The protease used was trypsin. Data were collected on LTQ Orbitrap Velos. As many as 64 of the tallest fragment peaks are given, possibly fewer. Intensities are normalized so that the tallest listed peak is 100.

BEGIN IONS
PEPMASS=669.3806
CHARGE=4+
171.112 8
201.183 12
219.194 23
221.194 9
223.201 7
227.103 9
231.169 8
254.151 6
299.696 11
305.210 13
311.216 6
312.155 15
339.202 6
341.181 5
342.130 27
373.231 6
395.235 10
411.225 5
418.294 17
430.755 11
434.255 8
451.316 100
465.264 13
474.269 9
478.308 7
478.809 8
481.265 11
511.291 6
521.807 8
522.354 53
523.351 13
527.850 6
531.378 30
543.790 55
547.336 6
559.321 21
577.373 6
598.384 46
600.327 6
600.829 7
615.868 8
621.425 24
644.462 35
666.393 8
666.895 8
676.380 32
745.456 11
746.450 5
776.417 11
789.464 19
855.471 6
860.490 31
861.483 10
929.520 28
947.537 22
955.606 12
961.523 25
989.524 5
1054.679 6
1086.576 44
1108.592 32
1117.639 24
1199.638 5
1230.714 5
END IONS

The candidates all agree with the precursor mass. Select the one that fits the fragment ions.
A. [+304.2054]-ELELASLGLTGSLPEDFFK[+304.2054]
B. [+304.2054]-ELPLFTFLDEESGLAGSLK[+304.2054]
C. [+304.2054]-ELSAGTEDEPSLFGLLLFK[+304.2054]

Option: A; peptide: [+304.2054]-ELELASLGLTGSLPEDFFK[+304.2054]. b and y ions matched: 17 for A, 3 for B and 5 for C.

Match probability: 90%
Explained peaks: [(451.316, "y_1"), (543.790, "y_6^2"), (598.384, "y_2"), (1086.576, "y_6"), (676.380, "b_3"), (860.490, "b_5"), (929.520, "b_6-H2O"), (342.130, "internal PED"), (1117.639, "b_8"), (947.537, "b_6"), (789.464, "b_4"), (305.210, "cleaved tag"), (745.456, "y_3"), (299.696, "y_2^2"), (227.103, "internal PE"), (434.255, "b_1"), (171.112, "internal LG"), (600.829, "y_7^2 isotope"), (547.336, "b_2"), (600.327, "y_7^2"), (373.231, "y_3^2"), (855.471, "y_13-H2O^2"), (1230.714, "b_9"), (989.524, "y_5")]